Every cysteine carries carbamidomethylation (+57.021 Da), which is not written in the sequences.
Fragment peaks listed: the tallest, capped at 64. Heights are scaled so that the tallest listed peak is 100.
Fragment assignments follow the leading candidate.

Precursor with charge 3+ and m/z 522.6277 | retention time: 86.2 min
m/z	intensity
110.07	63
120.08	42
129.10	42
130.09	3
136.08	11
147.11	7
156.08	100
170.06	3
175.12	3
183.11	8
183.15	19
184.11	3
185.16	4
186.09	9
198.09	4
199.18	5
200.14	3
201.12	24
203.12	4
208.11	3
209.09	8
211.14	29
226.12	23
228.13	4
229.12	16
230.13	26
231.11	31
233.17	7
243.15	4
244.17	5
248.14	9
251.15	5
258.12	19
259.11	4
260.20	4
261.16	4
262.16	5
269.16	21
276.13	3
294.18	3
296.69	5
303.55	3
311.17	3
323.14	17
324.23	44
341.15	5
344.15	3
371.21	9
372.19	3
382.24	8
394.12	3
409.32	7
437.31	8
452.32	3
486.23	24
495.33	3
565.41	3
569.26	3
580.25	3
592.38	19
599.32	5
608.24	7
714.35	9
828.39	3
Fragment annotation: 110.07 is imm(H); 120.08 is imm(F); 156.08 is y1; 183.15 is internal-PI-CO; 201.12 is internal-LD-CO; 211.14 is internal-PI; 229.12 is internal-LD; 233.17 is internal-FL-CO; 243.15 is internal-NK; 248.14 is a2; 251.15 is y2-H2O; 258.12 is b2-H2O; 259.11 is b2-NH3; 261.16 is internal-FL; 269.16 is y2; 276.13 is b2; 296.69 is y5(2+); 324.23 is internal-PIL; 344.15 is internal-DLD; 371.21 is b3-H2O; 372.19 is b3-NH3; 382.24 is y3; 437.31 is internal-PILI; 452.32 is internal-KPIL; 486.23 is b4-H2O; 495.33 is y4; 592.38 is y5; 599.32 is b5-H2O; 714.35 is b6-H2O; 828.39 is b7-H2O
Putative peptide: QFLDLDNKPILIH - fair; alternatively QFLDIDNKPILIH - speculative
Measured neutral mass: 1564.861 Da

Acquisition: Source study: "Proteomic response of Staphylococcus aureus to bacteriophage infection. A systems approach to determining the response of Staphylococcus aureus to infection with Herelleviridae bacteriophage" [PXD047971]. The biological source of the sample is Staphylococcus aureus. Sample details: strain: SA191REV (sequence type 239); material: cells; medium: LB. Cleaved with trypsin. Run on Q Exactive HF.